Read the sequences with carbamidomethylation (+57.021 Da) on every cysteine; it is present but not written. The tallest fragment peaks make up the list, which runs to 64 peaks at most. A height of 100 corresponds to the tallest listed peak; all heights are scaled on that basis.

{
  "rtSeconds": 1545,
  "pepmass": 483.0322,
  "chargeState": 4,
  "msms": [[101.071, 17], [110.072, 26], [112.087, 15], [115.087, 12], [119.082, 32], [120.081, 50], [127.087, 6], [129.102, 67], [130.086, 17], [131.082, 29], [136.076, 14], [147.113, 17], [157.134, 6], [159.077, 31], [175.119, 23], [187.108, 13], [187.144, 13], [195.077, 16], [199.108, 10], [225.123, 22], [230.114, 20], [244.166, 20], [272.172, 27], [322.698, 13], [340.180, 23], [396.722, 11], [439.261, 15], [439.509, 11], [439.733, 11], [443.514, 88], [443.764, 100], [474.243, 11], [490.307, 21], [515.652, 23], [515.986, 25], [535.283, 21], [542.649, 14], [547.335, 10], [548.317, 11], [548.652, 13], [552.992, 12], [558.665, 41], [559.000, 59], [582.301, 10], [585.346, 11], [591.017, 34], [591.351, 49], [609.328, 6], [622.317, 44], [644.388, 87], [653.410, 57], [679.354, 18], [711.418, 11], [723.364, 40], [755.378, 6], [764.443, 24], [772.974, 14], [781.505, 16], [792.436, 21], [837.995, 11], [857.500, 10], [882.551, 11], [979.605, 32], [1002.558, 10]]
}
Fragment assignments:
m/z 147.113: y1 +K
m/z 653.410: y6
m/z 781.505: y7 +K
m/z 882.551: y8 +T
m/z 979.605: y9 +P
m/z 490.307: y9(2+)
m/z 772.974: y14(2+)
m/z 515.652: y14(3+)
m/z 558.665: y15(3+) +E
m/z 591.017: y16(3+) +P
m/z 443.514: y16(4+)
m/z 159.077: b2 +AS
m/z 129.102: y1-18
m/z 130.086: y1-17
m/z 187.108: y2-17
m/z 131.082: a2
m/z 679.354: internal-PEARPQ
m/z 101.071: Imm-Q
m/z 112.087: Imm-R-17
m/z 443.764: y16(4+) M+1
m/z 515.986: y14(3+) M+1
m/z 559.000: y15(3+) M+1
m/z 591.351: y16(3+) M+1
Rank 1: ASPEARPQIPTKPRVPGK 0.90
Modified residues: none; Calculated monoisotopic mass: 1928.0956 Da; Matched intensity: 51%; Bond coverage: 8 of 17; From protein: MICAL-like protein 1 (MICALL1, Q8N3F8); Residues: 272-289; Neutral mass: 1928.100 Da

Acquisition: The sample derives from Homo sapiens. Digested with trypsin. The data were collected using HCD fragmentation.